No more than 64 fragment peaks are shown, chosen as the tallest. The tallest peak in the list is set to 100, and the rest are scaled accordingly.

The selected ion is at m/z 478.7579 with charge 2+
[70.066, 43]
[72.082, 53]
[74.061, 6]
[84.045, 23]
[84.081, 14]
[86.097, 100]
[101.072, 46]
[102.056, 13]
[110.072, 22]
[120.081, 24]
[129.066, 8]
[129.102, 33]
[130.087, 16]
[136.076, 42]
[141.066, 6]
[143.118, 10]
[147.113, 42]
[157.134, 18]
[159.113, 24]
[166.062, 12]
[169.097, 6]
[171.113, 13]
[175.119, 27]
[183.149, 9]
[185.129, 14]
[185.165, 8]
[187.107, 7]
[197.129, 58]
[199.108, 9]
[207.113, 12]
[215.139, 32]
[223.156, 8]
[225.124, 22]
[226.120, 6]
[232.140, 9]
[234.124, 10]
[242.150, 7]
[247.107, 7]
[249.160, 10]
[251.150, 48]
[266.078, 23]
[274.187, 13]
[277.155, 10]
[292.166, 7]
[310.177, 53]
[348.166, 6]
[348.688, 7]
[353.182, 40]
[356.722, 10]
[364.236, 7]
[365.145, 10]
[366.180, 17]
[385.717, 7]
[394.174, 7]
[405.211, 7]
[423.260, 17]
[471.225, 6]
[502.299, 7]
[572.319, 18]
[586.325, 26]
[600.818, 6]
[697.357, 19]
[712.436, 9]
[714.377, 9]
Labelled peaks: 147.113 -> y1; 310.177 -> y2; 423.260 -> y3; 586.325 -> y4; 714.377 -> y5; 129.102 -> y1-H2O; 130.087 -> y1-NH3; 292.166 -> y2-H2O; 697.357 -> y5-NH3; 225.124 -> b2-H2O; 353.182 -> b3-H2O; 102.056 -> a1; 215.139 -> a2; 405.211 -> internal-LQY; 84.045 -> E-H2O immonium; 84.081 -> K-NH3 immonium; 86.097 -> L/I immonium; 101.072 -> Q immonium; 136.076 -> Y immonium
Match: ELQYLYK (prob. 99%)
PTMs: none
Molecular formula: C46H69N9O13
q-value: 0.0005
Protein: Uncharacterized protein (FRAAL4496, Q0RH93)
Position in protein: 190-196
Neutral mass: 955.501 Da

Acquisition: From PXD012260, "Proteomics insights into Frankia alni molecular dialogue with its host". Organism(s): Frankia alni ACN14a. Sample details: strain: ACN14a. Digest: trypsin. The experiment used Q Exactive as its mass spectrometer.